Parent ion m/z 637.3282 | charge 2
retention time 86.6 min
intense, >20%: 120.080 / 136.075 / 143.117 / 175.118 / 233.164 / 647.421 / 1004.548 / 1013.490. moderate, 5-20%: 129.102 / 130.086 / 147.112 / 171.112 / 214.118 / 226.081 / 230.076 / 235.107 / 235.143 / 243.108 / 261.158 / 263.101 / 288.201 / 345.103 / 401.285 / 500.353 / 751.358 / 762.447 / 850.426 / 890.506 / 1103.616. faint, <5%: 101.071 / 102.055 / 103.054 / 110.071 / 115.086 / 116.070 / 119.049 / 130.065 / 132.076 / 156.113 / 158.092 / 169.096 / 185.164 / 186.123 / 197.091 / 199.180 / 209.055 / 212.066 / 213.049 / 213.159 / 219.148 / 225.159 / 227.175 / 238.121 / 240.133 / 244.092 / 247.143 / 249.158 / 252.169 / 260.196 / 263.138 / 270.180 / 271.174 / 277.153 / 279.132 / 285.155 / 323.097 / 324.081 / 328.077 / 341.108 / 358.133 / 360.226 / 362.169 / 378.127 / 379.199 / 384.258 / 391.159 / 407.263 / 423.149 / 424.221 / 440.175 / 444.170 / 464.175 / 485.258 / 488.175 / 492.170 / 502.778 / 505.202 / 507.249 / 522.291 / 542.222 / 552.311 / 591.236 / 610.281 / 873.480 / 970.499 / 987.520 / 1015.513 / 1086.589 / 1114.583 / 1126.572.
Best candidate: FLYVNDDFIK, confident
Mods: none | Molecular formula: C62H88N12O17 | Monoisotopic mass: 1272.6390 Da | Intensity explained: 52% | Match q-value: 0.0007 | Protein: 26S proteasome non-ATPase regulatory subunit 2 (bma-rpn-1, A0A0J9XN76) | Protein positions: 431-440 | Neutral mass: 1272.642 Da
Fragment assignments: 147.112 -> y1; 260.196 -> y2; 407.263 -> y3; 522.291 -> y4; 751.358 -> y6; 850.426 -> y7; 1013.490 -> y8; 507.249 -> y8++; 1126.572 -> y9; 261.158 -> b2; 424.221 -> b3; 129.102 -> y1-H2O; 130.086 -> y1-NH3; 233.164 -> a2; 186.123 -> int(VN-CO); 214.118 -> int(VN); 230.076 -> int(ND); 235.107 -> int(DF-CO); 235.143 -> int(YV-CO); 249.158 -> int(LY-CO); 263.101 -> int(DF); 263.138 -> int(YV); 277.153 -> int(LY); 345.103 -> int(NDD); 378.127 -> int(DDF); 444.170 -> int(VNDD); 492.170 -> int(NDDF); 120.080 -> immonium F; 136.075 -> immonium Y

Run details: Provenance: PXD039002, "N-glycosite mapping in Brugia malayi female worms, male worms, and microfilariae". organism=Brugia malayi. Recorded for this sample: material: microfilariae; time: microfilariae; treatment: PNGase F deglycosylation in 18O water; extract: total tryptic peptides (no enrichment). Enzyme: trypsin. Spectra were recorded on Q Exactive using HCD fragmentation.